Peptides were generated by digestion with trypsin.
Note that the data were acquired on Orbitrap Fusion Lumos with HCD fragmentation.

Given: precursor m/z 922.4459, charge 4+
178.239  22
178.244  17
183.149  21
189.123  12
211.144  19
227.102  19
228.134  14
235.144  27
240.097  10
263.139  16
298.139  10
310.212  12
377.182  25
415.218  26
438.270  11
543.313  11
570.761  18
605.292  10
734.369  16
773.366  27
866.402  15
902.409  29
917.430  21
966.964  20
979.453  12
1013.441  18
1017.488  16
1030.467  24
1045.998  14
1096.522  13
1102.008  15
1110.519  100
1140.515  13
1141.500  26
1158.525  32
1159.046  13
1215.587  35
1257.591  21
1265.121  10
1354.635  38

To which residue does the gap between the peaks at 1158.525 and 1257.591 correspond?
Gap 99.066: valine (V), residue mass 99.068.

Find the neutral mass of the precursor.
The expression (m/z − 1.00728) × 4 evaluates to 3685.754 Da.

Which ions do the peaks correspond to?
  189.12 y2 +AV
  415.22 y4 +PE
  543.31 y5 +K
  773.37 y7 +DD
  902.41 y8 +E
  1030.47 y9 +Q
  1158.53 y10 +Q
  1257.59 y11 +V
  734.37 y13 2+ +PL
  263.14 b2 +VY
  377.18 b3 +N
  605.29 b5 +LD
  866.40 b7 +FN
  917.43 b16 2+
  966.96 b17 2+ +V
  1017.49 b18 2+ +T
  1046.00 b19 2+ +G
  1110.52 b20 2+ +E
  1159.05 b21 2+ +P
  1215.59 b22 2+ +L
  1265.12 b23 2+ +V
  1013.44 y9-NH3
  1140.52 y10-H2O
  1141.50 y10-NH3
  570.76 y10-H2O 2+
  1102.01 b20-NH3 2+
  235.14 a2
  183.15 int(PL-CO)
  211.14 int(PL)
  227.10 int(EP)
  228.13 int(NL)
  298.14 int(PEA)
  310.21 int(PLV)
  438.27 int(PLVQ)

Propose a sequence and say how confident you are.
{"VYNLDFNPPHVHGIDDVTGEPLVQQEDDKPEAV": "99%"}

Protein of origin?
Adenylate kinase 4, mitochondrial (AK4, P27144), residues 135 to 167.

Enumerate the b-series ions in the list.
b2, b3, b5, b7, b16, b17, b18, b19, b20, b21, b22 and b23.

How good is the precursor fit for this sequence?
Since the calculated m/z is 922.4457, the error works out to +0.2 ppm.